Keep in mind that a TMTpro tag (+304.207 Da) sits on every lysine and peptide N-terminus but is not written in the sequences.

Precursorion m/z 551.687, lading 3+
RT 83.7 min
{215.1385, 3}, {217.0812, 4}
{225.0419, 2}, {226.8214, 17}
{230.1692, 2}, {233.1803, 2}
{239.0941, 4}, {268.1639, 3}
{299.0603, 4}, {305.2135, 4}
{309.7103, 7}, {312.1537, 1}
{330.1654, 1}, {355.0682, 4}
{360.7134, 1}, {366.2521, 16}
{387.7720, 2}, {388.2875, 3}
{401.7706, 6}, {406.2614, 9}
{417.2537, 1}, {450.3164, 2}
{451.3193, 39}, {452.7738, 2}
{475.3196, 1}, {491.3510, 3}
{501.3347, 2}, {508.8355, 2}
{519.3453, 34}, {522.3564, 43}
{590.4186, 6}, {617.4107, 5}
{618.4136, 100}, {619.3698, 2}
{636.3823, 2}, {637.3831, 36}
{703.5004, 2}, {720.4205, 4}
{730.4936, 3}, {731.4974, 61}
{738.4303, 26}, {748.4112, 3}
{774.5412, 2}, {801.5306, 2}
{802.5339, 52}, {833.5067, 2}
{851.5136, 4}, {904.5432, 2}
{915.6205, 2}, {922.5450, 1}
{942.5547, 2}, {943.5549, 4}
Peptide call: TLVLALTDAK - 99%
Modifications: only the fixed ones
Chemical formula: C63[13C]14H135N13[15N]4O21
Calculated mass: 1652.0370 Da
Share of listed intensity explained: 82%
Bonds covered: 9 of 9
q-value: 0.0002
Protein match: Biopterin-dependent aromatic amino acid hydroxylase family profile domain-containing protein (Bd3537, Q6MHK4)
Order not fixed by the main ion series: none
Identified fragments:
b(3): 618.4136
b(4): 731.4974
b(5): 802.5339
y(2): 522.3564
y(1): 451.3193
y(3): 637.3831
b(2): 519.3453
y(4): 738.4303
b(1): 406.2614
a(3): 590.4186
y(5): 851.5136
internal TD: 217.0812
cleaved tag: 305.2135
y(4)-H2O: 720.4205
a(2): 491.3510
internal LT: 215.1385
a(4): 703.5004
b(6): 915.6205
y(5)-H2O: 833.5067
a(5): 774.5412
y(6)-H2O: 904.5432
y(6)-H2O 2+: 452.7738
y(3)-H2O: 619.3698
b(2)-H2O: 501.3347
internal LTD-H2O: 312.1537
y(4)-H2O 2+: 360.7134
y(6): 922.5450
internal LTD: 330.1654
y(5)-H2O 2+: 417.2537

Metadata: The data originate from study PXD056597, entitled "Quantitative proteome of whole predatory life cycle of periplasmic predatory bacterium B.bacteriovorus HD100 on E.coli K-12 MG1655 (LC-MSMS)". The sample comes from Bdellovibrio bacteriovorus HD100. Conditions of this sample: strain: HD100 and K-12 MG1655; material: cell pellet; genotype: wild type; medium: Ca/HEPES buffer. Protease: trypsin. The measurements were made on Orbitrap Fusion Lumos.